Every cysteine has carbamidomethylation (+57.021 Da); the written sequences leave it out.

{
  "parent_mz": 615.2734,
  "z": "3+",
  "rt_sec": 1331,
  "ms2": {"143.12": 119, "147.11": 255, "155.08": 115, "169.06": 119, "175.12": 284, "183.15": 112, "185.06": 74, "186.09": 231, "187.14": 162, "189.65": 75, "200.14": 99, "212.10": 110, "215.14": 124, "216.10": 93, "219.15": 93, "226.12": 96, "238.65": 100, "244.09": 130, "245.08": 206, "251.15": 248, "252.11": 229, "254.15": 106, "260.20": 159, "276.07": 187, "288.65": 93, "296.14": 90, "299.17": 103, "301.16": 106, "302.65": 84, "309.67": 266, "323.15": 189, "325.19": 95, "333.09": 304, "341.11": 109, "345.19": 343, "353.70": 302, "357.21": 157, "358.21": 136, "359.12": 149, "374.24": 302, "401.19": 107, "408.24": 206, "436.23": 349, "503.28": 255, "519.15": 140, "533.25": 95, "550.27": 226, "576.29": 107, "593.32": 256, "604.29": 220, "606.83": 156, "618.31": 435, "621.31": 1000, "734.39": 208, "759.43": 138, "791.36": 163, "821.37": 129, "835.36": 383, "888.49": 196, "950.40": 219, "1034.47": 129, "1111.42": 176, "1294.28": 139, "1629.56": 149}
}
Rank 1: GQLHNAICDGCDENIK
Confidence: secure, 99%
PTMs: only the fixed ones; Elemental formula: C73H118N24O28S2; Monoisotopic mass: 1842.7989 Da; Mass error: -0.3 ppm; Cleavages seen: 13 of 15; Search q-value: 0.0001; From protein: Next to BRCA1 gene 1 protein (MMYC01_202256, A0A175WAK3); Precursor neutral mass: 1842.798 Da; Residues the ladder does not order: G1-Q2, G10-C11
Fragment annotation:
| m/z | ion |
|---|---|
| 621.31 | b6 |
| 618.31 | y5 |
| 835.36 | y7 |
| 436.23 | b4 |
| 333.09 | int. CDG |
| 374.24 | y3 |
| 593.32 | a6 |
| 503.28 | y4 |
| 147.11 | y1 |
| 251.15 | int. LH |
| 186.09 | b2 |
| 252.11 | int. HN |
| 550.27 | b5 |
| 604.29 | b6-NH3 |
| 950.40 | y8 |
| 734.39 | b7 |
| 245.08 | int. DE |
| 408.24 | a4 |
| 323.15 | int. HNA |
| 276.07 | int. CD |
| 260.20 | y2 |
| 357.21 | y3-NH3 |
| 359.12 | int. DEN |
| 519.15 | int. CDEN |
| 244.09 | int. EN |
| 169.06 | b2-NH3 |
| 341.11 | int. DEN-H2O |
| 299.17 | b3 |
| 533.25 | b5-NH3 |
| 216.10 | int. EN-CO |
| 302.65 | b6-NH3 2+ |

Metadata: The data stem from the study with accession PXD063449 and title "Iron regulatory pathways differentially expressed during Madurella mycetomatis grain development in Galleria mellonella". organism=Madurella mycetomatis. The sample: strain: MM55; material: mycelia; treatment: iron limitation; time: 7 days; medium: iron-deplete yeast nitrogen base with glucose and glutamine, pH 6.5; extract: SDS lysate, FASP tryptic digest. The protein sample was treated with trypsin for digestion. Data were collected with HCD fragmentation on Q Exactive.